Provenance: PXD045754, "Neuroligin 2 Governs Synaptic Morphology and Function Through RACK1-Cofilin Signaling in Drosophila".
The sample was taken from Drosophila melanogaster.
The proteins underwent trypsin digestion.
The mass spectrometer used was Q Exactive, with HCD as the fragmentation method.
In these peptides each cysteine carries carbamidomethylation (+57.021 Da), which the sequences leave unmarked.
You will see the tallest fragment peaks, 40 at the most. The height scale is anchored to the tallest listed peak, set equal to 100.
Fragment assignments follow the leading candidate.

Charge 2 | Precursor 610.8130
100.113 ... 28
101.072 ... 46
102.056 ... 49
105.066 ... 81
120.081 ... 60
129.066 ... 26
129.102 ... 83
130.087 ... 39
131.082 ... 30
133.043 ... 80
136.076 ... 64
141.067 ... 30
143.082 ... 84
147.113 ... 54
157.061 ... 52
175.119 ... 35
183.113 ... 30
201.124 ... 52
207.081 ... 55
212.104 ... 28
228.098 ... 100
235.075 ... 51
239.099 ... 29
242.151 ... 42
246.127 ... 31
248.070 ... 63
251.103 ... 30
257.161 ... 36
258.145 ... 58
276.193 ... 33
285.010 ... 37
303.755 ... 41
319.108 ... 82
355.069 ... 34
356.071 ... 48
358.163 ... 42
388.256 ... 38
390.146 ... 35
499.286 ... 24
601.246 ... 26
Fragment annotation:
* 147.113 = y1 +K
* 388.256 = y3 +LQ
* 235.075 = b2 +M(+15.99)S
* 129.102 = y1-H2O
* 130.087 = y1-NH3
* 257.161 = y2-H2O
* 258.145 = y2-NH3
* 499.286 = y4-NH3
* 207.081 = a2
* 101.072 = imm(Q)
* 102.056 = imm(E)
Best candidate: M(+15.99)SLEDLQLQK
ID confidence: probable
Chemical formula: C51H89N13O19S; Precursor mass error: -0.3 ppm; Bond coverage: 3 of 9; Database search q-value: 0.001; Source protein: Fat-body protein 1 (Fbp1, Q04691); Taxon: Drosophila melanogaster